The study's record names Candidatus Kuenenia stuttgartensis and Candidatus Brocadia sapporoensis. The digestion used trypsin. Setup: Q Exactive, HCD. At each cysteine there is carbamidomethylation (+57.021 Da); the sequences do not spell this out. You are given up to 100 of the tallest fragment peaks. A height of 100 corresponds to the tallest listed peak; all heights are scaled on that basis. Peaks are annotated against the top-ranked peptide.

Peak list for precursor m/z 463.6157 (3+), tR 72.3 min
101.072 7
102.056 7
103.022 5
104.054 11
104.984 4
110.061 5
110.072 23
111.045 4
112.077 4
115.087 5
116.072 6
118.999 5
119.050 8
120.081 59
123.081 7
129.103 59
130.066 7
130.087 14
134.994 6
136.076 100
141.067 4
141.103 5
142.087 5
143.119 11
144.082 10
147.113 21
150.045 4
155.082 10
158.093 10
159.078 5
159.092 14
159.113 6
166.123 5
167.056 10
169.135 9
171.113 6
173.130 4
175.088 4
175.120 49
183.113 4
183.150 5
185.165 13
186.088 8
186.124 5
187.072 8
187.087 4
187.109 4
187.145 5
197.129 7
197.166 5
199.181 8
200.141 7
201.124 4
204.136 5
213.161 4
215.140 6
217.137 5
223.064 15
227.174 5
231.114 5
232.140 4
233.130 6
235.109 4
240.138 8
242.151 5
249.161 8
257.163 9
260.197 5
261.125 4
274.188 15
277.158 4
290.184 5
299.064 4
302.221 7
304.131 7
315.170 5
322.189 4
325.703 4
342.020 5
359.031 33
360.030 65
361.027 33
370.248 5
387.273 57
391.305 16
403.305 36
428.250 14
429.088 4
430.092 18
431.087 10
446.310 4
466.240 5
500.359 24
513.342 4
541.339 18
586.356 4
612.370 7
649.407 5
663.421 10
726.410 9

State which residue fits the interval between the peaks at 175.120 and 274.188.
The spacing comes out at 99.068. That corresponds to valine (V), residue mass 99.068.

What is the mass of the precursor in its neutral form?
1387.825 Da = 3 × (m/z − 1.00728).

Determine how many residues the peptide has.
The peptide has 12 residues.

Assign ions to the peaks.
175.120 is y1 +R | 274.188 is y2 +V | 387.273 is y3 +L | 500.359 is y4 +L | 663.421 is y5 +Y | 186.124 is b2 +KG | 315.170 is b3 +E | 428.250 is b4 +L | 541.339 is b5 +L | 612.370 is b6 +A | 726.410 is b7 +N | 158.093 is y1-NH3 | 257.163 is y2-NH3 | 370.248 is y3-NH3 | 513.342 is a5 | 102.056 is immonium E | 136.076 is immonium Y

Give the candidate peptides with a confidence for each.
KGELLANYLLVR
Match confidence: confident
Close rivals: none

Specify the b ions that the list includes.
b2, b3, b4, b5, b6 and b7.

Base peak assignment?
The peak at m/z 136.076 belongs to immonium Y, i.e. the immonium ion of tyrosine.